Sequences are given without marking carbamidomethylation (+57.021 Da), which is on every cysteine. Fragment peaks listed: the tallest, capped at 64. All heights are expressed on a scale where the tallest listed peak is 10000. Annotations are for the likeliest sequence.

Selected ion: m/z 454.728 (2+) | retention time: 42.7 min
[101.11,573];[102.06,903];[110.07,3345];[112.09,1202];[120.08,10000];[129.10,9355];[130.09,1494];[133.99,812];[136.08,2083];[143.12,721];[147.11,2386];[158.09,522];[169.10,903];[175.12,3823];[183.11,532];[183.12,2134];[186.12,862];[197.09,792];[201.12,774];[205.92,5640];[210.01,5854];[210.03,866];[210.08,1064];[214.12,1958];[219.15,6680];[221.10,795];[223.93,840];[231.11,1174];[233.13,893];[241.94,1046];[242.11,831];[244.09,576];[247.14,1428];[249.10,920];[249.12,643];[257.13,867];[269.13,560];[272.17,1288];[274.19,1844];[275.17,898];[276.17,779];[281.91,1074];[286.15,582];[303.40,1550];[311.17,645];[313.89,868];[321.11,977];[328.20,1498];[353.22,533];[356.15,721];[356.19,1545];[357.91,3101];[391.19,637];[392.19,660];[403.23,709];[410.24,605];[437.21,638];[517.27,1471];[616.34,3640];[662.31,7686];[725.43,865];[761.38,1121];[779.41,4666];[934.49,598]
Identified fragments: 147.11 [y1 +K], 275.17 [y3 +AG], 403.23 [y4 +Q], 662.31 [y7 +GSD], 761.38 [y8 +V], 247.14 [b2 +FV], 129.10 [y1-H2O], 130.09 [y1-NH3], 186.12 [y2-H2O], 286.15 [b3-H2O], 219.15 [a2], 257.13 [internal QAG], 101.11 [imm(K)], 120.08 [imm(F)]
Call: FVGSDQAGK
Est. probability: 0.99
Mods: none; Molecular formula: C39H61N11O14; Share of listed intensity explained: 38%; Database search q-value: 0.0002; Neutral mass: 907.441 Da; Specificity: one end was not made by the enzyme; Residues the ladder does not order: G3-D5, A7-G8

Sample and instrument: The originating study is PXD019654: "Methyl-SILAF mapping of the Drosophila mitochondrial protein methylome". Material from Drosophila melanogaster was analysed. Proteolysis: trypsin. For these spectra the fragmentation method was HCD.